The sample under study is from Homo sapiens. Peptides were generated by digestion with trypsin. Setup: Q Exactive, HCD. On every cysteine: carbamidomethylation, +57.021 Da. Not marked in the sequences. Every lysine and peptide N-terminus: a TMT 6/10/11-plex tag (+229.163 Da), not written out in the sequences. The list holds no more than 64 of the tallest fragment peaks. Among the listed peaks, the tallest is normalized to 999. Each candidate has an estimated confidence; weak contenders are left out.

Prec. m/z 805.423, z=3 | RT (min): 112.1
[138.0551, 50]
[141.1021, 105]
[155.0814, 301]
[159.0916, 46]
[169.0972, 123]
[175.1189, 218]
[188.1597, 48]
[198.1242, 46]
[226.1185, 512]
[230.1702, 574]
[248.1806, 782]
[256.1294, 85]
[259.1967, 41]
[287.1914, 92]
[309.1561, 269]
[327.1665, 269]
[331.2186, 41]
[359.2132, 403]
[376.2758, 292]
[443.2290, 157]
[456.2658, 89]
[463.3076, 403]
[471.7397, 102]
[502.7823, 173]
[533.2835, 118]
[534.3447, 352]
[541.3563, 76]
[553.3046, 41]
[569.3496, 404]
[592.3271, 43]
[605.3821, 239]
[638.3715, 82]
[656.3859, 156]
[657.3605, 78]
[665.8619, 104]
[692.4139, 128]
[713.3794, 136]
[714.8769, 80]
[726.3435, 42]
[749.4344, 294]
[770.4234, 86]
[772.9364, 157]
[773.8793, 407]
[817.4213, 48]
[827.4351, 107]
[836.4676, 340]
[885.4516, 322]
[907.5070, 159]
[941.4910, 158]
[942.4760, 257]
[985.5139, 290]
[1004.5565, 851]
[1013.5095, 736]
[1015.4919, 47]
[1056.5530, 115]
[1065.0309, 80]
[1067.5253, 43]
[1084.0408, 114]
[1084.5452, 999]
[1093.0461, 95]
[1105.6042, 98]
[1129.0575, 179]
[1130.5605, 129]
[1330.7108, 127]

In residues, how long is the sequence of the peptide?
22 amino acid residues.

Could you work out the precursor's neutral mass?
It comes to 2413.247 Da, via (m/z − 1.00728) × 3.

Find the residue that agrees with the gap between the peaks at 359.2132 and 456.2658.
The gap amounts to 97.0526; the matching residue is proline (P) at residue mass 97.0528.

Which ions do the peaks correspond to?
376.28 (y1 +K), 463.31 (y2 +S), 534.34 (y3 +A), 605.38 (y4 +A), 692.41 (y5 +S), 749.43 (y6 +G), 836.47 (y7 +S), 907.51 (y8 +A), 1004.56 (y9 +P), 502.78 (y9++), 1105.60 (y10 +T), 553.30 (y10++), 1330.71 (y13 +PGA), 665.86 (y13++), 359.21 (b1 +E), 456.27 (b2 +P), 569.35 (b3 +L), 656.39 (b4 +S), 770.42 (b5 +N), 885.45 (b6 +D), 942.48 (b7 +G), 1013.51 (b8 +A), 1084.55 (b9 +A), 638.37 (b4-H2O), 1067.53 (b9-NH3), 331.22 (a1), 541.36 (a3), 985.51 (a8), 1056.55 (a9), 141.10 (internal AP-CO), 155.08 (internal PG), 169.10 (internal AP), 226.12 (internal APG), 256.13 (internal PAS), 327.17 (internal PGAT), 230.17 (intact tag)

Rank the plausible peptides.
EPLSNDGAAPGATPASGSAASK
Reliability: confident